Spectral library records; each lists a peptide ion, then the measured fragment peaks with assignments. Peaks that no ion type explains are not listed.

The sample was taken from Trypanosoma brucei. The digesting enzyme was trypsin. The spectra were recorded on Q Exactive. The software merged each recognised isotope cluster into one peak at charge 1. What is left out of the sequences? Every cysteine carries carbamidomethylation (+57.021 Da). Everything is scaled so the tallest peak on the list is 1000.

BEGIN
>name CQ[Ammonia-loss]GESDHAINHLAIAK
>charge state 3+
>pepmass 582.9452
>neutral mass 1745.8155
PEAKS
<110.0718, 730> [imm H]
<129.1026, 509> [y1-H2O]
<130.0865, 427> [y1-NH3]
<147.1129, 458> [y1]
<187.0717, 198> [internal GE]
<218.1502, 489> [y2]
<244.0754, 276> [a2]
<272.0699, 571> [b2]
<329.0914, 429> [b3]
<331.2339, 157> [y3]
<402.2719, 377> [y4]
<515.3555, 281> [y5]
<652.4133, 333> [y6]
<766.4592, 258> [y7]
<868.2874, 168> [b8]
<879.5374, 159> [y8]
<950.5774, 193> [y9]
<1087.6409, 456> [y10]
<1095.4185, 271> [b10]
<1204.4825, 202> [a11]
<1215.4493, 262> [b11-NH3]
<1232.4756, 448> [b11]
<1289.6982, 556> [y12]
<1328.5336, 152> [b12-NH3]
<1345.5594, 285> [b12]
<1416.5966, 463> [b13]
<1457.7476, 183> [y14-H2O]
<1475.7615, 1000> [y14]
<1746.8312, 473> [precursor]
END
Certainty: 90%